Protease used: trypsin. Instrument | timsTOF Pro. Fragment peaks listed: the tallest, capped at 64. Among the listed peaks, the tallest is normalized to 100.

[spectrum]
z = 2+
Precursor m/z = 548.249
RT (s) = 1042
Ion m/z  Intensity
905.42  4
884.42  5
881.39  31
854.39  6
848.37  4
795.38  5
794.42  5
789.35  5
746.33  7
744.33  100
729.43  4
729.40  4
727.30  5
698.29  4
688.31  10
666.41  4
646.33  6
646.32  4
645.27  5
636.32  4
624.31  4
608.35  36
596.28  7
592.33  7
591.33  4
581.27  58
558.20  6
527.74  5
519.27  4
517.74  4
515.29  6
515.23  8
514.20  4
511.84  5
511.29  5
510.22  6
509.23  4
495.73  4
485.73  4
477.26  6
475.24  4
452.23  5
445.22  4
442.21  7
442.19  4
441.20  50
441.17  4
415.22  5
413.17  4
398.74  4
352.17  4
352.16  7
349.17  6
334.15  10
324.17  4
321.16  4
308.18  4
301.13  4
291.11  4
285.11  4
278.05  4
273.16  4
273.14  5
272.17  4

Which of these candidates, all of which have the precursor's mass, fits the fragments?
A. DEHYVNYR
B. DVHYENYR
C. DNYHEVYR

Select B (DVHYENYR). How many b and y ions does each candidate match? 1 for A, 7 for B and 0 for C.

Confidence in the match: 0.95
Peak identities: internal HY 301.13, y2-NH3 321.16, a3 324.17, b3-H2O 334.15, b3 352.16, y6²⁺ 441.20, y3 452.23, b4 515.23, y4 581.27, y5-NH3 727.30, y5 744.33, y6 881.39